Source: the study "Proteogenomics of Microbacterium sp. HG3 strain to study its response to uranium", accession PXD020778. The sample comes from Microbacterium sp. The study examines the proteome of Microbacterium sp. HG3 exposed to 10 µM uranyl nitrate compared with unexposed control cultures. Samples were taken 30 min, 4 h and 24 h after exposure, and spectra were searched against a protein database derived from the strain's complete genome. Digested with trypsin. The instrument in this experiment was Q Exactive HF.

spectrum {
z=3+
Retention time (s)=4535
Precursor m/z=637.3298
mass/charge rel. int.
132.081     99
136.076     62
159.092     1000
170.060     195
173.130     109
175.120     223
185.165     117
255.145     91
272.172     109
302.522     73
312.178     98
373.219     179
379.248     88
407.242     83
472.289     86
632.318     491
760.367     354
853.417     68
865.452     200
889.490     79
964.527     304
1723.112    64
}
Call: IVGHPFVDVWQC(+57.02)VTPR - secure
Monoisotopic mass: 1908.9669 Da
Matched intensity: 80%
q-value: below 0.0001
Neutral mass: 1908.968 Da
Residues the ladder does not order: I1-H4, P5-D8
Assigned peaks: W immonium at 159.092; y1 at 175.120; a2 at 185.165; y2-NH3 at 255.145; y2 at 272.172; y3 at 373.219; a4 at 379.248; b4 at 407.242; y4 at 472.289; y5 at 632.318; y6 at 760.367; b8 at 865.452; b9 at 964.527